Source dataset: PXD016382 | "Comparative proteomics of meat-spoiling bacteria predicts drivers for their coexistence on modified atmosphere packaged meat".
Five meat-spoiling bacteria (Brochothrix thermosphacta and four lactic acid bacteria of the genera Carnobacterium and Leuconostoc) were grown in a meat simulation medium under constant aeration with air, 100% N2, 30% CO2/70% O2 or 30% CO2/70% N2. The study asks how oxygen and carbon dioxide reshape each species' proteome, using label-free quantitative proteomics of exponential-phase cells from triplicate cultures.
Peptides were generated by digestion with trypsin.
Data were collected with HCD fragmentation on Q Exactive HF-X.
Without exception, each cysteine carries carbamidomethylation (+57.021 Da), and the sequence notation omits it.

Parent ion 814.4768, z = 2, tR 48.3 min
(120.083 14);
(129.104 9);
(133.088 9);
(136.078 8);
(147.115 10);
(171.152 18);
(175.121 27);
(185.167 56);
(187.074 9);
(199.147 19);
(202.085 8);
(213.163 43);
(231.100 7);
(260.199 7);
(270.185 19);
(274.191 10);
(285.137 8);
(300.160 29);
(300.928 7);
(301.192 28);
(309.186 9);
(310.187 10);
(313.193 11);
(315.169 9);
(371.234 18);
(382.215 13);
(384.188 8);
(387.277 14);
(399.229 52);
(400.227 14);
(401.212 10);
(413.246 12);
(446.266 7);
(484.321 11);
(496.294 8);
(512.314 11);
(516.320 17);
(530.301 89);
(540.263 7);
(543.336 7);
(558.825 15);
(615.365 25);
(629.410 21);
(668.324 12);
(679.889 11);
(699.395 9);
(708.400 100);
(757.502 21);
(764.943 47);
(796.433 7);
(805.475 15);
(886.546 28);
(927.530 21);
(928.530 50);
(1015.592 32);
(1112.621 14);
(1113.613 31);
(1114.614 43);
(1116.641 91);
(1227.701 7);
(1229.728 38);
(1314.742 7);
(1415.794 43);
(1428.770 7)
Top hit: VLGEITEEKLEIVR - low; or VLGELTEEKLEIVR - low
Observed mass: 1626.939 Da
Labelled peaks under the best match: 175.121 = y1; 185.167 = a2; 187.074 = int. GE; 213.163 = b2; 231.100 = int. TE; 270.185 = b3; 274.191 = y2; 300.160 = int. LGE; 371.234 = a4; 387.277 = y3; 399.229 = b4; 413.246 = int. LGEI; 484.321 = a5; 512.314 = b5; 516.320 = y4; 558.825 = y9^2; 615.365 = y10^2; 629.410 = y5; 679.889 = y11^2; 699.395 = y12-H2O^2; 708.400 = y12^2; 757.502 = y6; 764.943 = y13^2; 805.475 = p-H2O^2; 886.546 = y7; 1015.592 = y8; 1116.641 = y9; 1229.728 = y10; 1415.794 = y12